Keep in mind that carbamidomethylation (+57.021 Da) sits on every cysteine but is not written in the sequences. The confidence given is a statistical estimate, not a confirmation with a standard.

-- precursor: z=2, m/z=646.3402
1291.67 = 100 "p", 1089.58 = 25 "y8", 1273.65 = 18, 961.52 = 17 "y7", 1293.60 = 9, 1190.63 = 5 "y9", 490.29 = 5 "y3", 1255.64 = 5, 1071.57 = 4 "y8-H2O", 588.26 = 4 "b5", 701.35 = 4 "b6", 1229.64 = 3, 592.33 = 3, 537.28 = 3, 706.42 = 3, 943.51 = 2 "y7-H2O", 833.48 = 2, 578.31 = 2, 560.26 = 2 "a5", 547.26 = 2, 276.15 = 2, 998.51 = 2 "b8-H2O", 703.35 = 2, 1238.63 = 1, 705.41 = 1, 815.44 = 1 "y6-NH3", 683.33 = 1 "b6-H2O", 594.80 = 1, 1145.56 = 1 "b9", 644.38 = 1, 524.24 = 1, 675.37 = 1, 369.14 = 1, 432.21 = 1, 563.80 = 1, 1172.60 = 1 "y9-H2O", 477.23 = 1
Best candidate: TTQEQLTK(hib)EK [good]
Theoretical neutral mass: 1290.6667 Da
Matched intensity: 73%
Cleavages seen: 7 of 9
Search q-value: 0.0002
Source protein: Ribosome-binding protein 1 (Rrbp1, Q99PL5)
Position in protein: 1571-1580
Observed mass: 1290.666 Da

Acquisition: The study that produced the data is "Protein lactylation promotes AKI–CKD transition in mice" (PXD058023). The sample under study is from Mus musculus. The enzyme used for digestion was trypsin. Measured on timsTOF Pro. Note that fragments of known charge are reported as if singly charged.